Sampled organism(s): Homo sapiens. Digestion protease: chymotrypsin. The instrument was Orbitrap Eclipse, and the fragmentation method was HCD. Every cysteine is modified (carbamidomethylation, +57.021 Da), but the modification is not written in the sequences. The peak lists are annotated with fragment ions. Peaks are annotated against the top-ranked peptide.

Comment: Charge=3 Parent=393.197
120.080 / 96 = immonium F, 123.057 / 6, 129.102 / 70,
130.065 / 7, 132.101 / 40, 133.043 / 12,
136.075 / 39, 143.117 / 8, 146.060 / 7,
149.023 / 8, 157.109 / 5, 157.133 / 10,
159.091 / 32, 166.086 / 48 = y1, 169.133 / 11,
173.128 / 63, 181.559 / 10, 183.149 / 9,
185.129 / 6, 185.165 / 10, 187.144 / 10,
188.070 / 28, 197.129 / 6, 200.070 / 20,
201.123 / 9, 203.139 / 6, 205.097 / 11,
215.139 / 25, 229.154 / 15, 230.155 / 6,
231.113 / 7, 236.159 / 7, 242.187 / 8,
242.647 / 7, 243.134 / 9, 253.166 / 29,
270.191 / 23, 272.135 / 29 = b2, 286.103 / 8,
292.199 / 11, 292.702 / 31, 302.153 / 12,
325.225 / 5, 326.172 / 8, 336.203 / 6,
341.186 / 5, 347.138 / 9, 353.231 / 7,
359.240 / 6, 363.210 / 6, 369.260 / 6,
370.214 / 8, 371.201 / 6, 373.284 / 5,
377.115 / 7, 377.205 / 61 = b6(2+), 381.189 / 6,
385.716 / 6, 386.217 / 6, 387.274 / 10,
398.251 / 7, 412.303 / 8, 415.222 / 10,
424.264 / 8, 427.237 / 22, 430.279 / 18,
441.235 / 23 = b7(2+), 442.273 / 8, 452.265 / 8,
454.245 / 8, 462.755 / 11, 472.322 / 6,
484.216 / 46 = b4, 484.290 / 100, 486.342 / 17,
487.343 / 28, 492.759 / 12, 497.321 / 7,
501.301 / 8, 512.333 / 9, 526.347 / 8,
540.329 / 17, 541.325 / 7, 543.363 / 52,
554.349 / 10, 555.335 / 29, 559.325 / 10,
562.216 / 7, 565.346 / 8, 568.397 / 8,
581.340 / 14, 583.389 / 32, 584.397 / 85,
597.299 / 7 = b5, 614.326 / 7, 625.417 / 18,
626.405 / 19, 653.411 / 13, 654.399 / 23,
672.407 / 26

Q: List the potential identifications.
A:
1. RDPDLRQMF - 99%

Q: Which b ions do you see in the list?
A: b2, b4, b5, b6 and b7.

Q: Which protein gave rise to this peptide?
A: RNA binding protein fox-1 homolog 1 (RBFOX1, Q9NWB1), residues 129 to 137; it is shared, with other genes numbering 2.

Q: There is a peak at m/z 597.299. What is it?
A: Ion b5 is the peak at m/z 597.299: the first 5 residues (RDPDL), charge 1+.

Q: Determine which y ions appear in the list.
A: y1.